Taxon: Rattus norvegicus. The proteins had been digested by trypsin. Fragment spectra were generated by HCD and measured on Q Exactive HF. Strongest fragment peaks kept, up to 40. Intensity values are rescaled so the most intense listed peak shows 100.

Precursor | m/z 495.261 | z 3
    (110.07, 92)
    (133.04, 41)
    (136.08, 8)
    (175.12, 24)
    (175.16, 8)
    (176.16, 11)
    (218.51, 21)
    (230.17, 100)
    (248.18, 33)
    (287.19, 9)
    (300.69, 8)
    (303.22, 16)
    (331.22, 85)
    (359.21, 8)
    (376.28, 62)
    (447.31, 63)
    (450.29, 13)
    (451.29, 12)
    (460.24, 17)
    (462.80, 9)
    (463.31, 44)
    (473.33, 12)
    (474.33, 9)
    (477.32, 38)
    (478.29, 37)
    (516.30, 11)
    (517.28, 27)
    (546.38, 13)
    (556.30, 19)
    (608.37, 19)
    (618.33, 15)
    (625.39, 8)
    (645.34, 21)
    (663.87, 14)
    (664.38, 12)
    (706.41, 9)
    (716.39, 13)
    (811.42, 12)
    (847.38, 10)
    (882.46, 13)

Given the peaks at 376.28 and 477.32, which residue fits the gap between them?
The observed gap, 101.04, agrees with the residue mass of threonine (T), 101.05.

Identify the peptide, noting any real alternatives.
{"[+229.1629]-EASQAC[+57.0215]MTK[+229.1629]": 0.99}

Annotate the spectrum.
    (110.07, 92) n/a
    (133.04, 41) immonium C(cam)
    (136.08, 8) n/a
    (175.12, 24) n/a
    (175.16, 8) n/a
    (176.16, 11) n/a
    (218.51, 21) n/a
    (230.17, 100) whole tag
    (248.18, 33) n/a
    (287.19, 9) n/a
    (300.69, 8) n/a
    (303.22, 16) n/a
    (331.22, 85) a1
    (359.21, 8) b1
    (376.28, 62) y1
    (447.31, 63) n/a
    (450.29, 13) n/a
    (451.29, 12) n/a
    (460.24, 17) n/a
    (462.80, 9) n/a
    (463.31, 44) n/a
    (473.33, 12) n/a
    (474.33, 9) n/a
    (477.32, 38) y2
    (478.29, 37) n/a
    (516.30, 11) n/a
    (517.28, 27) b3
    (546.38, 13) n/a
    (556.30, 19) n/a
    (608.37, 19) y3
    (618.33, 15) n/a
    (625.39, 8) n/a
    (645.34, 21) b4
    (663.87, 14) n/a
    (664.38, 12) n/a
    (706.41, 9) n/a
    (716.39, 13) b5
    (811.42, 12) n/a
    (847.38, 10) n/a
    (882.46, 13) n/a

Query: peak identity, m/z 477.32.
The signal at m/z 477.32 is annotated y2: the last 2 residues (TK), charge 1+.

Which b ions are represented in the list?
b1, b3, b4 and b5.

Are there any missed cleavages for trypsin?
None were missed.